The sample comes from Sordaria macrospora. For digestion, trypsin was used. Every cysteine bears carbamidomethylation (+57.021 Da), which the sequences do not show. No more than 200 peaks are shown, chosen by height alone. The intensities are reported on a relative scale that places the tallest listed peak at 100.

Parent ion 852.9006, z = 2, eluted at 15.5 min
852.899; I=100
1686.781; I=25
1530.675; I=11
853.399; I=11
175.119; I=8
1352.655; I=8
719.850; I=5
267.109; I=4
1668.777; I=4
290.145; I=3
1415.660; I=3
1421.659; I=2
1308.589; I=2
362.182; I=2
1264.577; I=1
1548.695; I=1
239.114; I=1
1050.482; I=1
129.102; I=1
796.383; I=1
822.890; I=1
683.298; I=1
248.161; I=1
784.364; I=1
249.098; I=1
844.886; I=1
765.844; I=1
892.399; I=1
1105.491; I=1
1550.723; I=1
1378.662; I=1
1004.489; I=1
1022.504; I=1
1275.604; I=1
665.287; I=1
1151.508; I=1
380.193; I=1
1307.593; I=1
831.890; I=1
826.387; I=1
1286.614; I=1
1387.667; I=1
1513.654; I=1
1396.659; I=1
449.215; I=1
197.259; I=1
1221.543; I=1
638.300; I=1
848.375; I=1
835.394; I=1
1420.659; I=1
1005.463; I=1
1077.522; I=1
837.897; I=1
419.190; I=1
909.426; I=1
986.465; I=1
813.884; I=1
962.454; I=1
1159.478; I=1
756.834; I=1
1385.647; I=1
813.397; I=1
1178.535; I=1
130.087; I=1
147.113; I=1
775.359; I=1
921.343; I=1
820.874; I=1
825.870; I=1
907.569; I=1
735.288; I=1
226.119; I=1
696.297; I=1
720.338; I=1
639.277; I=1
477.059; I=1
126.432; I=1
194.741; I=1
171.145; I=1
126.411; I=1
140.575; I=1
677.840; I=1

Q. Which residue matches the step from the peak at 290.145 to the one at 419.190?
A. With a residue mass of 129.043, glutamate (E) matches the gap of 129.045.

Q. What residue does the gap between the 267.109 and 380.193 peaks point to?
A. The two peaks differ by 113.084; this matches leucine or isoleucine (L/I), residue mass 113.084.

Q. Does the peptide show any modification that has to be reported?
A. None.

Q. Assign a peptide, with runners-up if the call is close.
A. HELSSELGYNREDR (firm)

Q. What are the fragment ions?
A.
175.119,y1
239.114,a2
249.098,b2-18
267.109,b2
290.145,y2
362.182,b3-18
380.193,b3
419.190,y3
449.215,b4-18
665.287,b6-18
683.298,b6
719.850,y12^2
756.834,b13-18^2
765.844,b13^2
775.359,y13-18^2
784.364,y13^2
796.383,b7
835.394,b8-18
852.899,p^2
853.399,p^2 13C
892.399,y7-17
909.426,y7
1004.489,y8-18
1022.504,y8
1221.543,y10-17
1286.614,b11
1307.593,y11-18
1308.589,y11-17
1387.667,a12
1415.660,b12
1421.659,y12-17
1513.654,b13-17
1530.675,b13
1550.723,y13-17

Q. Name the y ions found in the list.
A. y1, y2, y3, y7, y8, y12 and y13.

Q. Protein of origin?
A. Sulfate adenylyltransferase (MET3, A0A8S8ZFK8), residues 438 to 451.